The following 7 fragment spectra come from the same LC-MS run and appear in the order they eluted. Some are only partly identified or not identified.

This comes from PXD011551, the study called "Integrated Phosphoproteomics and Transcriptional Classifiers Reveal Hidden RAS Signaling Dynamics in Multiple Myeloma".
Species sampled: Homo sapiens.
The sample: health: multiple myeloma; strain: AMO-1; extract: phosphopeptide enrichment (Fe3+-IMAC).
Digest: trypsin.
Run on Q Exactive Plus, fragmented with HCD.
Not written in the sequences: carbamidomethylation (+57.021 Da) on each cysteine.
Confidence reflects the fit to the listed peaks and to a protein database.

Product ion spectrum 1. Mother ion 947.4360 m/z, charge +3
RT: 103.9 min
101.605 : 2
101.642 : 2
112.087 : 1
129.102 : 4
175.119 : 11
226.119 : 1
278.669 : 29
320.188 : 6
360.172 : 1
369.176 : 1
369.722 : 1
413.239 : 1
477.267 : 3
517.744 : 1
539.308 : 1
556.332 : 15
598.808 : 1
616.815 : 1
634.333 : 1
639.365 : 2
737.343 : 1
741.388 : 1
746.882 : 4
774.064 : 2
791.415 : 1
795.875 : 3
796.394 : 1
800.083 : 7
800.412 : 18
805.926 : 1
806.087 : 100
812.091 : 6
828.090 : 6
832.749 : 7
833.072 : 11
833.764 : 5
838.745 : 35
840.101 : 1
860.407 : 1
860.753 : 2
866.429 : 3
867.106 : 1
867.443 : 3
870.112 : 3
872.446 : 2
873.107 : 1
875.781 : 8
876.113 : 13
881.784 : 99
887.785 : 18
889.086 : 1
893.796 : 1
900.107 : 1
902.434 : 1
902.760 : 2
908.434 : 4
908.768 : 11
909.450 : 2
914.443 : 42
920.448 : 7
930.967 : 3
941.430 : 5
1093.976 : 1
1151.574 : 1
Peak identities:
112.087	Imm-R-17
175.119	y(1)
278.669	y(4)(2+)
320.188	y(5)-98(2+)
360.172	y(5)-18(2+)
369.176	y(5)(2+)
369.722	y(6)-98(2+)
413.239	y(7)-98(2+)
477.267	y(8)-98(2+)
517.744	y(8)-17(2+)
539.308	y(4)-17
556.332	y(4)
598.808	y(10)-98(2+)
634.333	y(11)-98(2+)
639.365	y(5)-98
737.343	y(5)
746.882	y(13)-98(2+)
795.875	y(13)(2+)
838.745	y(22)(3+)
914.443	prec-98(3+)
941.430	prec-17(3+)
1151.574	b(12)-98
Top candidate: SGT[Phospho]PPRQGSITSPQANEQSVT[Phospho]PQRR with an M+1 precursor
Est. probability: 0.45
Could also be: S[Phospho]GTPPRQGSITSPQANEQSVT[Phospho]PQRR with an M+1 precursor, 0.30; SGTPPRQGSITS[Phospho]PQANEQSVT[Phospho]PQRR with an M+1 precursor, 0.10; other, 0.15
Source protein: Serine/arginine repetitive matrix protein 2 (SRRM2, Q9UQ35)
Protein positions: 846-870

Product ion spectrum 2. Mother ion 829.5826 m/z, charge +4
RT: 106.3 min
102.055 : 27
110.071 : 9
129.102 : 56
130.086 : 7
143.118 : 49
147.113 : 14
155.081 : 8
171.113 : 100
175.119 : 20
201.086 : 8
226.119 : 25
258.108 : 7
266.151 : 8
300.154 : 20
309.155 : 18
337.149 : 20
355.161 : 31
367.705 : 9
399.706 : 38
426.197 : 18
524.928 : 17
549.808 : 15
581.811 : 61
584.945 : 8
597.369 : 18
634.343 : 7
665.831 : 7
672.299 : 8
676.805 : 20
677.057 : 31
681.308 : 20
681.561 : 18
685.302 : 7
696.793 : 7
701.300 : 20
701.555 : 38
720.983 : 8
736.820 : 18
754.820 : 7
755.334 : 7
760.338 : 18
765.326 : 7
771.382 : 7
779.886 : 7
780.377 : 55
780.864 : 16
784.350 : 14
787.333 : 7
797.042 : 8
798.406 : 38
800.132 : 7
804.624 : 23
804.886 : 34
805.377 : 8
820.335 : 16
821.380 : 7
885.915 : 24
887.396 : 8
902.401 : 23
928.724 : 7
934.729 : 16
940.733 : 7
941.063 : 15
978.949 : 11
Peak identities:
102.055	Imm-E
110.071	Imm-H
143.118	a(2)
171.113	b(2)
175.119	y(1)
226.119	PGA internal
258.108	GAE internal
266.151	PPA internal
300.154	b(3)
355.161	AEPG internal
367.705	y(6)-64(2+)
399.706	y(6)(2+)
426.197	PGAEA internal
524.928	y(14)(3+)
549.808	y(10)-64(2+)
581.811	y(10)(2+)
798.406	y(6)
885.915	y(16)-98(2+)
978.949	y(18)-98(2+)
Top candidate: VAEPGAEATS[Phospho]S[Phospho]TGEES[Phospho]GSEHPPAVPM[Oxidation]HNKR
Est. probability: 0.15
Could also be: VAEPGAEATS[Phospho]S[Phospho]TGEESGS[Phospho]EHPPAVPM[Oxidation]HNKR, 0.10; VAEPGAEAT[Phospho]S[Phospho]STGEES[Phospho]GSEHPPAVPM[Oxidation]HNKR, 0.10; VAEPGAEAT[Phospho]SS[Phospho]TGEES[Phospho]GSEHPPAVPM[Oxidation]HNKR, 0.10; other, 0.55

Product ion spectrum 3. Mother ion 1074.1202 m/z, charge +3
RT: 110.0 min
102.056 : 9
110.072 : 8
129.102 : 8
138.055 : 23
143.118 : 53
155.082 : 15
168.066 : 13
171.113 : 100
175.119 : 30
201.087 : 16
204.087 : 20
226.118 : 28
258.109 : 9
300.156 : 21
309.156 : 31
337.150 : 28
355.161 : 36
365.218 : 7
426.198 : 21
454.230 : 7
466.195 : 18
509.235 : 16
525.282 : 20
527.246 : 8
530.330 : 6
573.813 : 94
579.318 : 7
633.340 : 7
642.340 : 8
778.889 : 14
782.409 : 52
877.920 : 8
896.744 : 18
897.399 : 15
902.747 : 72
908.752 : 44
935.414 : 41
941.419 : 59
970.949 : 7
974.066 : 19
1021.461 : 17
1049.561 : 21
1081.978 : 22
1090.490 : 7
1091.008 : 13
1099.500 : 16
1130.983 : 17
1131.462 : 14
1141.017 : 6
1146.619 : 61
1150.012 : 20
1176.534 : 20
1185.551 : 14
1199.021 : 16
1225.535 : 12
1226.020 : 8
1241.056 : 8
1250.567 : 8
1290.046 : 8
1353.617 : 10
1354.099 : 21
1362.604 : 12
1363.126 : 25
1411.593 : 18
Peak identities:
102.056	Imm-E
110.072	Imm-H
143.118	a(2)
171.113	b(2)
175.119	y(1)
226.118	PGA internal
258.109	GAE internal
300.156	b(3)
355.161	AEPG internal
365.218	PPAV internal
426.198	PGAEA internal
454.230	b(5)
525.282	y(9)(2+)
527.246	PGAEAT internal
573.813	y(10)(2+)
642.340	y(11)(2+)
778.889	y(14)(2+)
782.409	y(6)
877.920	y(16)-98(2+)
970.949	y(18)-98(2+)
974.066	y(27)(3+)
1049.561	y(9)
1146.619	y(10)
1199.021	y(22)-98(2+)
Top candidate: VAEPGAEATSS[Phospho]TGEES[Phospho]GSEHPPAVPMHNKR with an M+1 precursor
Est. probability: 0.30
Could also be: VAEPGAEATS[Phospho]STGEES[Phospho]GSEHPPAVPMHNKR with an M+1 precursor, 0.30; VAEPGAEAT[Phospho]SSTGEES[Phospho]GSEHPPAVPMHNKR with an M+1 precursor, 0.15; other, 0.25

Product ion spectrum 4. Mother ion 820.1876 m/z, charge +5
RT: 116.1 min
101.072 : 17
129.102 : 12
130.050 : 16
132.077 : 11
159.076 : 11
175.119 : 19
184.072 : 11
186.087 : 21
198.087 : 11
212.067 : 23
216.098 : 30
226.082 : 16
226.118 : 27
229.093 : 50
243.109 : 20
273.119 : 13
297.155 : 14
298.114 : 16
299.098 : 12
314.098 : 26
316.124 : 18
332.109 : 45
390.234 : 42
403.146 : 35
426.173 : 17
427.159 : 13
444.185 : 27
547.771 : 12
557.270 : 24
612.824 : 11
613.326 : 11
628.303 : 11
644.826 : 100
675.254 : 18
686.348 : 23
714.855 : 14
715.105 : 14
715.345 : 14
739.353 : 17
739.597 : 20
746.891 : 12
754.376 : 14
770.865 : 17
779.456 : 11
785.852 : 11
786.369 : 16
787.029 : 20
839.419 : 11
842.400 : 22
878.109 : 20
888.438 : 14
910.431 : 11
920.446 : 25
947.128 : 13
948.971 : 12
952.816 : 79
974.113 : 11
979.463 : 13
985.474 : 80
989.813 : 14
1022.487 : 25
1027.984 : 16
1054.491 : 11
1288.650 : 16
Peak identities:
101.072	Imm-Q
175.119	y(1)
198.087	ASG-18 internal
212.067	b(2)-17
216.098	ASG internal
226.118	AGP internal
229.093	b(2)
273.119	SGQ internal
297.155	PQA internal
298.114	b(3)-18
299.098	b(3)-17
316.124	b(3)
390.234	y(6)(2+)
426.173	b(4)-18
427.159	b(4)-17
444.185	b(4)
557.270	b(5)
628.303	b(6)
715.345	b(7)
746.891	y(14)-98(2+)
779.456	y(6)
888.438	y(16)(2+)
910.431	y(26)(3+)
985.474	y(28)(3+)
Top candidate: NNSQIASGQNQPQAAAGSHQLSMGQPHNAAGPS[Phospho]PHTLRR with an M+1 precursor
Est. probability: 0.40
Could also be: NNSQIASGQNQPQAAAGSHQLSMGQ[Deamidated]PHNAAGPS[Phospho]PHTLRR, 0.15; NNSQIASGQNQPQAAAGSHQLSMGQPHN[Deamidated]AAGPS[Phospho]PHTLRR, 0.10; NNSQIASGQN[Deamidated]QPQAAAGSHQLSMGQPHNAAGPS[Phospho]PHTLRR, 0.05; other, 0.30

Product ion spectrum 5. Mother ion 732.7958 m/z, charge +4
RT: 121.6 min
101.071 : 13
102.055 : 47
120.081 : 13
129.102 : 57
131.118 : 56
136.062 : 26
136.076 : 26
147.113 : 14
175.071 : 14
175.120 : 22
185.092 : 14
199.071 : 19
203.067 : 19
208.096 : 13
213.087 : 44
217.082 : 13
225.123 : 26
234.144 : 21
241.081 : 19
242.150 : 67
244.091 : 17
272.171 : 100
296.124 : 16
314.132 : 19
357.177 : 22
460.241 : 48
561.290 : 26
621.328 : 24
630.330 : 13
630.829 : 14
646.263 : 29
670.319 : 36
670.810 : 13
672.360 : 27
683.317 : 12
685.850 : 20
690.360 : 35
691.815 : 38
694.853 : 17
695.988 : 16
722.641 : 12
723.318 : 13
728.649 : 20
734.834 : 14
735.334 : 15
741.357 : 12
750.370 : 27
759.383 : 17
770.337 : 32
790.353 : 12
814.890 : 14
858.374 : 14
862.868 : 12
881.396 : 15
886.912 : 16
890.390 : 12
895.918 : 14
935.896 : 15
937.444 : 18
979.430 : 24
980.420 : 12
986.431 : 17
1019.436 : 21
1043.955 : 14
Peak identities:
101.071	Imm-Q
102.055	Imm-E
175.120	y(1)
225.123	b(2)-17
242.150	b(2)
272.171	y(2)
357.177	b(3)
630.330	y(12)-98(2+)
630.829	y(12)-98(2+) isotope
646.263	b(6)
670.319	y(12)-18(2+)
670.810	y(12)-17(2+)
672.360	y(6)-98
694.853	y(13)-98(2+)
734.834	y(13)-18(2+)
735.334	y(13)-17(2+)
759.383	y(7)-98
770.337	y(6)
935.896	y(17)-98(2+)
986.431	y(18)-98(2+)
1043.955	y(19)-98(2+)
Top candidate: LQDSSDPDTGS[Phospho]EEEGSSRLSPPHS[Phospho]PR with an M+1 precursor
Est. probability: 0.15
Could also be: LQDSSDPDTGSEEEGS[Phospho]SRLSPPHS[Phospho]PR with an M+1 precursor, 0.15; LQDSSDPDTGSEEEGSSRLS[Phospho]PPHS[Phospho]PR with an M+1 precursor, 0.10; LQDSSDPDT[Phospho]GSEEEGSSRLSPPHS[Phospho]PR with an M+1 precursor, 0.10; other, 0.50

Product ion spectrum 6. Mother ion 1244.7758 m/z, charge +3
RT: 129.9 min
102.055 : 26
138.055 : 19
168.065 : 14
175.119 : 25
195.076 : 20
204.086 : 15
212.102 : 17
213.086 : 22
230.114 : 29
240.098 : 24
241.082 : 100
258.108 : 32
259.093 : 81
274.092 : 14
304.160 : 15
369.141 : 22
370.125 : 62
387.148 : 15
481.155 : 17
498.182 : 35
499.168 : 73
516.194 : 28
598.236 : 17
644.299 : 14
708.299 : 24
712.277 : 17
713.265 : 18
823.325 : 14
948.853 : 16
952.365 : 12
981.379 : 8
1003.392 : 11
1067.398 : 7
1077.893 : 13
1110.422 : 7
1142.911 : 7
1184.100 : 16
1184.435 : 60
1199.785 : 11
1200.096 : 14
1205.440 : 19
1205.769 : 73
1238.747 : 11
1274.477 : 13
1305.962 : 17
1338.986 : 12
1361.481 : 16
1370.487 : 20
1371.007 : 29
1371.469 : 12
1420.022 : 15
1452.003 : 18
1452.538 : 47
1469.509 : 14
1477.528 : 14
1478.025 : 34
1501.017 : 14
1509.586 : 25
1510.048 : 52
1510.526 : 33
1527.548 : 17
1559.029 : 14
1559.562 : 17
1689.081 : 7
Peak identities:
102.055	Imm-E
175.119	y(1)
230.114	a(2)
240.098	b(2)-18
241.082	b(2)-17
258.108	b(2)
259.093	EE internal
304.160	y(2)
369.141	b(3)-18
370.125	b(3)-17
387.148	b(3)
498.182	b(4)-18
499.168	b(4)-17
516.194	b(4)
598.236	b(5)-17
644.299	y(5)-64
708.299	y(5)
712.277	b(6)-18
713.265	y(11)(2+)
823.325	y(6)
948.853	y(15)(2+)
952.365	y(7)
1003.392	y(8)-64
1067.398	y(8)
1077.893	y(17)(2+)
1305.962	y(21)-98(2+)
1370.487	y(22)-98(2+)
1452.003	y(23)-98(2+)
1501.017	y(23)(2+)
Top candidate: QEEEVDYES[Phospho]EEEEEREGEENDDEDM[Oxidation]QEER with an M+2 precursor
Est. probability: 0.95
Cleavages seen: 13 of 28
Source protein: DNA-directed RNA polymerase I subunit RPA1 (POLR1A, O95602)
Protein positions: 1421-1449

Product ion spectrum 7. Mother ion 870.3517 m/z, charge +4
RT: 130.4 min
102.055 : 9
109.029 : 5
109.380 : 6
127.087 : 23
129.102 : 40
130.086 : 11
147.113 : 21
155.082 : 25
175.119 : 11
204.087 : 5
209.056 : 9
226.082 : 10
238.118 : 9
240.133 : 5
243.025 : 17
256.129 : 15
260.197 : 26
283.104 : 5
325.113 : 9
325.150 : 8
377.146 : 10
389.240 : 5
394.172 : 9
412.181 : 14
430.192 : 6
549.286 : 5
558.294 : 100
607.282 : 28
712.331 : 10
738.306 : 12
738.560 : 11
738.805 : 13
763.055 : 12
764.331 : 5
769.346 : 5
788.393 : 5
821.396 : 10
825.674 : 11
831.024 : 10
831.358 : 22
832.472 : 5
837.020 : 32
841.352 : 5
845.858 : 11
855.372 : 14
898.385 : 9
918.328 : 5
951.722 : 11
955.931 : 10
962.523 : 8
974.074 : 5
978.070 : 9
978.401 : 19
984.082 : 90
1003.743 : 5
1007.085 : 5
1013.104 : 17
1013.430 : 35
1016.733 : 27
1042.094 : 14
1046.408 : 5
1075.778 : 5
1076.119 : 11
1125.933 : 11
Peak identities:
102.055	Imm-E
127.087	a(2)
155.082	b(2)
175.119	y(1)
238.118	b(3)-18
256.129	b(3)
325.150	b(4)-18
412.181	b(5)-18
430.192	b(5)
558.294	y(10)-98(2+)
607.282	y(10)(2+)
1016.733	y(26)(3+)
Top candidate: GPTSSPCEEEGDEGEEDRTSDLRDEAS[Phospho]SVTR with an M+1 precursor
Est. probability: 0.25
Could also be: GPTSSPCEEEGDEGEEDRTSDLRDEASS[Phospho]VTR with an M+1 precursor, 0.20; GPTSSPCEEEGDEGEEDRTSDLRDEASSVT[Phospho]R with an M+1 precursor, 0.10; other, 0.45